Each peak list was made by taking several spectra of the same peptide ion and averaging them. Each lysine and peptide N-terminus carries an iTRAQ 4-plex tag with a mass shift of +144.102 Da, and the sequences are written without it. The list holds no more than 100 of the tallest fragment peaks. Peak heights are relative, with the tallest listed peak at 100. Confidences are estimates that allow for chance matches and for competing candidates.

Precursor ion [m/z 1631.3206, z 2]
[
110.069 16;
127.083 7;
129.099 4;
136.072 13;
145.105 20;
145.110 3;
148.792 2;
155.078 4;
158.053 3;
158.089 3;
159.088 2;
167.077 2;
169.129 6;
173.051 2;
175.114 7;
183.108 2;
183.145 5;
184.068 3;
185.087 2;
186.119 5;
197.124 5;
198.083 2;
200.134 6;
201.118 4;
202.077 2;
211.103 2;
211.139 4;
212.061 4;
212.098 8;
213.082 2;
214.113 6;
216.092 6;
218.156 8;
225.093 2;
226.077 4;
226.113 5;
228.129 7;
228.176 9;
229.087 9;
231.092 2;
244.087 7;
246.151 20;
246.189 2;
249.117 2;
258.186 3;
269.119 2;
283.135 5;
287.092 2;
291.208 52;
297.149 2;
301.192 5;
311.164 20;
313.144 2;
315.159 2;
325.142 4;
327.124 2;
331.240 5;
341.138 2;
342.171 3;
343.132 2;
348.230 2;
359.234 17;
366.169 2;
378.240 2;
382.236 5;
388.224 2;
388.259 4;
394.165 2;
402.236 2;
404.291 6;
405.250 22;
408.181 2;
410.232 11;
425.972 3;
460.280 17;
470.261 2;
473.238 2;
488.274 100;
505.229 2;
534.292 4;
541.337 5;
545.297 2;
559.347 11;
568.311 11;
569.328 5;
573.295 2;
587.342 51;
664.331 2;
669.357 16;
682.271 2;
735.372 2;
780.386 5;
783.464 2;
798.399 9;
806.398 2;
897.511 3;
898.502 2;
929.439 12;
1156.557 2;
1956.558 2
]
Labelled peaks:
291.21 y1
405.25 y2
568.31 y3
669.36 y4
798.40 y5
929.44 y6
1156.56 y8
246.15 b1
359.23 b2
488.27 b3
587.34 b4
783.46 b6
897.51 b7
388.22 y2-NH3
780.39 y5-H2O
470.26 b3-H2O
569.33 b4-H2O
218.16 a1
331.24 a2
460.28 a3
559.35 a4
169.13 int. VP-CO
186.12 int. VN-CO
197.12 int. VP
198.08 int. TN-H2O
200.13 int. NI-CO
213.08 int. ET-H2O
214.11 int. VN
216.09 int. TN
226.08 int. NE-H2O
228.13 int. NI
229.09 int. NN
231.09 int. ET
244.09 int. NE
249.12 int. FT
311.16 int. PVN
342.17 int. NIN
343.13 int. NNN
410.23 int. VPVN
573.30 int. PVNVY
136.07 immonium Y
145.11 whole tag
898.50 b7 isotope
Putative peptide: TLEVPVNVYFTNINENNNIMETYNK, 0.99
Calculated monoisotopic mass: 3260.6267 Da | Explained intensity: 73% | Source protein: Falcilysin (FLN, Q76NL8) | Protein positions: 652-676

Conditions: The specimen is from Plasmodium falciparum. Note that fragmentation was by HCD.